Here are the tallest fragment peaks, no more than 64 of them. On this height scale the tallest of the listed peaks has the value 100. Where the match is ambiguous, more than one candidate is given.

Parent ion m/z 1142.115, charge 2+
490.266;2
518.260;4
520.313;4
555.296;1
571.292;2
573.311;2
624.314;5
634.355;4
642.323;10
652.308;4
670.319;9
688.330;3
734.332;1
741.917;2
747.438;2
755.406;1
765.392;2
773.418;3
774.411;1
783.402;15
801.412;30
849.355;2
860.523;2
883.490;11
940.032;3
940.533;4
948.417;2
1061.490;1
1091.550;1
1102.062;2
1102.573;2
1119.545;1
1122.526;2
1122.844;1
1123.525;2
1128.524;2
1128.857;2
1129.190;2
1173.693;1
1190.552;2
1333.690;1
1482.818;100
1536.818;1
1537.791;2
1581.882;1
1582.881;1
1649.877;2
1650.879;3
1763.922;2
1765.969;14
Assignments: 520.313 = y(4), 634.355 = y(5), 747.438 = y(6), 860.523 = y(7), 1173.693 = y(10), 1482.818 = y(13), 741.917 = y(13)^2+, 1581.882 = y(14), 1765.969 = y(16), 883.490 = y(16)^2+, 940.032 = y(17)^2+, 518.260 = b(5), 801.412 = b(8), 1649.877 = b(16), 1763.922 = b(17), 783.402 = b(8)-18, 490.266 = a(5), 773.418 = a(8), 940.533 = y(17)^2+ 13C, 1582.881 = y(14) 13C, 1650.879 = b(16) 13C
Sequences that fit:
- FAAN(deam)LPSVPPDELALLNPYLK - strong, 85%
PTMs: deamidation on N4
Elemental formula: C108H167N23O31
Intensity explained: 75%
Cleavages seen: 9 of 20
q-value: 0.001
Observed mass: 2282.215 Da
Residues whose order the peaks leave open: F1-N4, P6-S7, P9-D11, E12-A14, P18-K21

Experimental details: Protein cleavage by trypsin. Setup: LTQ Orbitrap Velos, CID.